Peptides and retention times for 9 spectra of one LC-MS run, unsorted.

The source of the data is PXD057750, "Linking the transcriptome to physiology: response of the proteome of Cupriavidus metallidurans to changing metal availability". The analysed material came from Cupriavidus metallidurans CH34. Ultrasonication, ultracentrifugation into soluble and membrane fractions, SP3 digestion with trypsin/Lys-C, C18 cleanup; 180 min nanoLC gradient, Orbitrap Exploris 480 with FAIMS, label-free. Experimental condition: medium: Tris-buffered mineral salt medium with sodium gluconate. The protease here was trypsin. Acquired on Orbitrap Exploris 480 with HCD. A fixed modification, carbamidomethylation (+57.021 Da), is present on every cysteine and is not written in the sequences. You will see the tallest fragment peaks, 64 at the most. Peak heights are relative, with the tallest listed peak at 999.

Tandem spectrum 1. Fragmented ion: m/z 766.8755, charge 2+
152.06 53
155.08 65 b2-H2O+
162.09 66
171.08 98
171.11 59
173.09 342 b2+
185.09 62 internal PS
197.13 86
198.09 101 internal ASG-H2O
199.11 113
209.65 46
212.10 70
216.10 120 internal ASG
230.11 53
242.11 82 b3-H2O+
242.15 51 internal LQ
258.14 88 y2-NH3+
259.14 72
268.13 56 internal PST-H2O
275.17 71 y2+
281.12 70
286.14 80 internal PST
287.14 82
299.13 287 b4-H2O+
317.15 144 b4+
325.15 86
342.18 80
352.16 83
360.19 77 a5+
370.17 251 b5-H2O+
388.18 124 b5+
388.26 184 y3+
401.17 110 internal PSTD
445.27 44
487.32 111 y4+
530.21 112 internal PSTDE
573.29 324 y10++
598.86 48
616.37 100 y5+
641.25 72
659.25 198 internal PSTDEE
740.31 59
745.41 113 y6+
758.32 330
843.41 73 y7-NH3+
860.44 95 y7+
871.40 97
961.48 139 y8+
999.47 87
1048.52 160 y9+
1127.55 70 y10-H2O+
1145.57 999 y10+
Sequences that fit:
- TASGAPSTDEEVLQK (confidence 0.99)
RT (min): 36.3

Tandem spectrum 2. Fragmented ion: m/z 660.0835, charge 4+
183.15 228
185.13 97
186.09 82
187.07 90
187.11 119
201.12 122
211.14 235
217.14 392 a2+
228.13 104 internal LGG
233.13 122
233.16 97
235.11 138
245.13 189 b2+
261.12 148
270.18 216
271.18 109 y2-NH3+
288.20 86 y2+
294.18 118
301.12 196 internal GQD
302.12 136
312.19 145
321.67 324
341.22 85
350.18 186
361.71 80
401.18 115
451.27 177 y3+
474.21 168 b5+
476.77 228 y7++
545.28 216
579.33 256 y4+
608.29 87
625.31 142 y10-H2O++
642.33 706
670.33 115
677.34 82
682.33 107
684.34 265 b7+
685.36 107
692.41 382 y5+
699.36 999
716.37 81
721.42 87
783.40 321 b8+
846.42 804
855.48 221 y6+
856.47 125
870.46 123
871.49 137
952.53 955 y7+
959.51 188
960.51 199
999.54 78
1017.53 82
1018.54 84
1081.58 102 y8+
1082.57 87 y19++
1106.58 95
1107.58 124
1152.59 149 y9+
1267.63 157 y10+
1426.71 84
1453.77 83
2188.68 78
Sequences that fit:
- MLGGDPIVMATVGQDAEPYLQYLR (confidence 0.99)
RT (min): 151.2

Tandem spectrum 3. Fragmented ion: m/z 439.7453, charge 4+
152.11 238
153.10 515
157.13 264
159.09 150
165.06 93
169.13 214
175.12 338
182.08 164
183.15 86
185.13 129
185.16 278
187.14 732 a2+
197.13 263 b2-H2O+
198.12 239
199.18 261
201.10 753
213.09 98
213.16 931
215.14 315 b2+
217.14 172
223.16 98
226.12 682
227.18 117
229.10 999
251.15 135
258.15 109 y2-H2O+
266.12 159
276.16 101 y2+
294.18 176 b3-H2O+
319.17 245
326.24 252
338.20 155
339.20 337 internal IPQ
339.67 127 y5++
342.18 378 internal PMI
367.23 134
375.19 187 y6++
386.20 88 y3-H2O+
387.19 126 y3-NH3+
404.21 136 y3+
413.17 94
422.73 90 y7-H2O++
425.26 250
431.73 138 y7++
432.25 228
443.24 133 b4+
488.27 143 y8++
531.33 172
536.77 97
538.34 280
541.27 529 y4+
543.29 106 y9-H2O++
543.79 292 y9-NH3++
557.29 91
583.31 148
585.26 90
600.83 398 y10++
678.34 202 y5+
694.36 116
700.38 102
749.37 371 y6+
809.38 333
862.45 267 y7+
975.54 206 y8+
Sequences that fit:
- LTPMIPQLIAHHQEK (confidence 0.99)
RT (min): 77.6

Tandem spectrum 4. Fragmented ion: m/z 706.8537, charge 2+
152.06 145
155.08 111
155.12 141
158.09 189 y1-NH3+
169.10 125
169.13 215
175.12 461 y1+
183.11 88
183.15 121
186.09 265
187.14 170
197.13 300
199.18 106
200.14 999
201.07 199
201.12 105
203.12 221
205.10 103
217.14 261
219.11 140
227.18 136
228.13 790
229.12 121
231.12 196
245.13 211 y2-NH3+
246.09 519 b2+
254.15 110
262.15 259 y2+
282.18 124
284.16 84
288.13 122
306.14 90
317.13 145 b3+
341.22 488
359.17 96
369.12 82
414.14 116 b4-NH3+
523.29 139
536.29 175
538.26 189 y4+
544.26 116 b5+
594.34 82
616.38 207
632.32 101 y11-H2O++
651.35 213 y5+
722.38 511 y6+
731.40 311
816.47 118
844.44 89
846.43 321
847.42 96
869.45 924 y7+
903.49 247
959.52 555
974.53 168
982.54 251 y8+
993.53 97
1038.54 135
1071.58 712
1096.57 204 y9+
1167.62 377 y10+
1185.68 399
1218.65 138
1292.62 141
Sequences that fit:
- MNANLFALFESR (confidence 0.99)
Probable second peptide in the scan: NILLIDDVLATGR (2+), giving 228.13 [b2+] | 341.22 [b3+] | 616.38 [y6+] | 846.43 [y8+] | 959.52 [y9+] | 1185.68 [y11+]
RT (min): 136.1

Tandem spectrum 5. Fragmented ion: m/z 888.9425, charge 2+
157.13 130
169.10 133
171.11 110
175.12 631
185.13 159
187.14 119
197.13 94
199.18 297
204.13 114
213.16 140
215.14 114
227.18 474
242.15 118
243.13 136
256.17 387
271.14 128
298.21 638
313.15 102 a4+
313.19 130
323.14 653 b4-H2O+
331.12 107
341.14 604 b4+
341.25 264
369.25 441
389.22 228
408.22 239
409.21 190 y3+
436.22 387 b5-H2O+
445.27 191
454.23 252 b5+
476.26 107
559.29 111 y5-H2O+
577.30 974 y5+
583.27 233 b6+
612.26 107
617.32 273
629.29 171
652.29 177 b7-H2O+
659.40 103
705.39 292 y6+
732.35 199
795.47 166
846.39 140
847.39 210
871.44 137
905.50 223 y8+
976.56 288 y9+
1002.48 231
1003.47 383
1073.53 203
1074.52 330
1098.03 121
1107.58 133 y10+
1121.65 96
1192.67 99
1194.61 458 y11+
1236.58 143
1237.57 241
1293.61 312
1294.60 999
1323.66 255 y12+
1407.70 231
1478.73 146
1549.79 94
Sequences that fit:
- [-17.0265]-QGATLESMASLKPAFDK (confidence 0.99)
Probable second peptide in the scan: ILAAIGYAGVNDLDVDR (2+), giving 175.12 [y1+] | 227.18 [b2+] | 298.21 [b3+] | 369.25 [b4+] | 389.22 [y3+] | 617.32 [y5+] | 732.35 [y6+] | 846.39 [y7+] | 1002.48 [y9+] | 1073.53 [y10+] | 1236.58 [y11+] | 1293.61 [y12+]
RT (min): 108.7

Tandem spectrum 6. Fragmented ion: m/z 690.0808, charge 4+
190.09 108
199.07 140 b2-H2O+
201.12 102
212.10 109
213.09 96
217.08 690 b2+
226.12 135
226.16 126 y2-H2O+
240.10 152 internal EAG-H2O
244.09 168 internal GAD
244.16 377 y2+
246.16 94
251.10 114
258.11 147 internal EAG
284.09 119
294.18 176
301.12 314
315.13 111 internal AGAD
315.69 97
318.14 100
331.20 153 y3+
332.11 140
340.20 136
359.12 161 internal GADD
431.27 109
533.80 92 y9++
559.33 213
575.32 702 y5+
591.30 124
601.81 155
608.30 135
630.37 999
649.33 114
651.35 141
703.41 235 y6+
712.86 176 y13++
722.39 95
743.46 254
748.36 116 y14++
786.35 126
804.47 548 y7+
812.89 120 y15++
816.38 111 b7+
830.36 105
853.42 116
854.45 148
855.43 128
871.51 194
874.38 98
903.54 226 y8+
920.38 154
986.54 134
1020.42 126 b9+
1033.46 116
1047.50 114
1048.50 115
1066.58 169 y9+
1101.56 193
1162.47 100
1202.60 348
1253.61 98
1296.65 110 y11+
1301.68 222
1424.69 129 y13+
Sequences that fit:
- SEEQDKVM[+15.9949]GLEAGADDYVTKPFSPK (confidence 0.99)
RT (min): 77.8

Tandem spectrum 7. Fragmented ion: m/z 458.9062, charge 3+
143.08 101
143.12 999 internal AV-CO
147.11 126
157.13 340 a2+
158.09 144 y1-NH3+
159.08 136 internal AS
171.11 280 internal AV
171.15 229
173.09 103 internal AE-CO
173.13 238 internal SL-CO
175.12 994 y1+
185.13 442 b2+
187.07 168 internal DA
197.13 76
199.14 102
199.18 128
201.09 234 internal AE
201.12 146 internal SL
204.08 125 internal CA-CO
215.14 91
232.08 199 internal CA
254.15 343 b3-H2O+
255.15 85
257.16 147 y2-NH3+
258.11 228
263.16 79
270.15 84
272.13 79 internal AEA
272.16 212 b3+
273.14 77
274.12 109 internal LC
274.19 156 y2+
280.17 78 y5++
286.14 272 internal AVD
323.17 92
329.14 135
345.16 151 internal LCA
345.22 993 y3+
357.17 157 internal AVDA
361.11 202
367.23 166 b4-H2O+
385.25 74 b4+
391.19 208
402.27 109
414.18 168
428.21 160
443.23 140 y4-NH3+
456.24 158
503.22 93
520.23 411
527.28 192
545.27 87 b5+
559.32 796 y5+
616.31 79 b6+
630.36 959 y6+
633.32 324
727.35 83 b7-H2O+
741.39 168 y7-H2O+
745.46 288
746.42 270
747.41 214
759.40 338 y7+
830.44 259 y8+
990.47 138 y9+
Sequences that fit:
- LASLCAEAVDAVR (confidence 0.99)
RT (min): 74.1

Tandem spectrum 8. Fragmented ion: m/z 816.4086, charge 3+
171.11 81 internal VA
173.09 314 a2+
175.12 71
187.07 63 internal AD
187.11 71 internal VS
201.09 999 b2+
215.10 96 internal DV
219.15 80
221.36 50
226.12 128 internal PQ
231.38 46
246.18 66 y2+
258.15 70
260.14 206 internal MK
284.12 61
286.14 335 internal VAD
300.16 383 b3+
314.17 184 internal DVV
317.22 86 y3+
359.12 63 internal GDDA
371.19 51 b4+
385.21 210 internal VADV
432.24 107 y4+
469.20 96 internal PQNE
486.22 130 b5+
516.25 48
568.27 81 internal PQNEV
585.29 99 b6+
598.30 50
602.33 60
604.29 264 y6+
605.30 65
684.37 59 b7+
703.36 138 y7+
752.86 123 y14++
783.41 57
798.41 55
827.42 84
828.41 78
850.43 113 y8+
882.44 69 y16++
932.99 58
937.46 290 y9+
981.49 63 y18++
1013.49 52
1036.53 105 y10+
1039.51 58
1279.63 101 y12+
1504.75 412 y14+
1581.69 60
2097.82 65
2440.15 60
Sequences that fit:
- AEVADVVMKPQNEVSFVGDDAVK (confidence 0.99)
RT (min): 92.1

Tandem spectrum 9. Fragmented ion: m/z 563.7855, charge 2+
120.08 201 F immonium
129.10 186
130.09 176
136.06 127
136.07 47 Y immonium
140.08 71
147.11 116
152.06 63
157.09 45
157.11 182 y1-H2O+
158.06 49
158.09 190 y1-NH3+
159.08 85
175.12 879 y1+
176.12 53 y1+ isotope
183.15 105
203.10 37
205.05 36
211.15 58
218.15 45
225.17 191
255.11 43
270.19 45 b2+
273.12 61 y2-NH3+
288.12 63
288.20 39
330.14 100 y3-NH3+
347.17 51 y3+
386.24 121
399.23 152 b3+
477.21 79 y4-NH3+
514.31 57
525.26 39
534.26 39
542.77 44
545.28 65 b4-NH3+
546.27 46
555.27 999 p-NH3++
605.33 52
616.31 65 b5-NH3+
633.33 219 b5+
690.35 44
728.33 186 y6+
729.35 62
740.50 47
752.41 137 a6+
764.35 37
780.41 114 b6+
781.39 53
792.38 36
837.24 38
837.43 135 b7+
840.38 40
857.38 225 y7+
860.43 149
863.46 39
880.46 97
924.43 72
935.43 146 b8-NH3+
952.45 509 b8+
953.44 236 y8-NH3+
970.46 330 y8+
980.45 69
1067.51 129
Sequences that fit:
- RIEYAFGDR (confidence 0.99)
RT (min): 39.6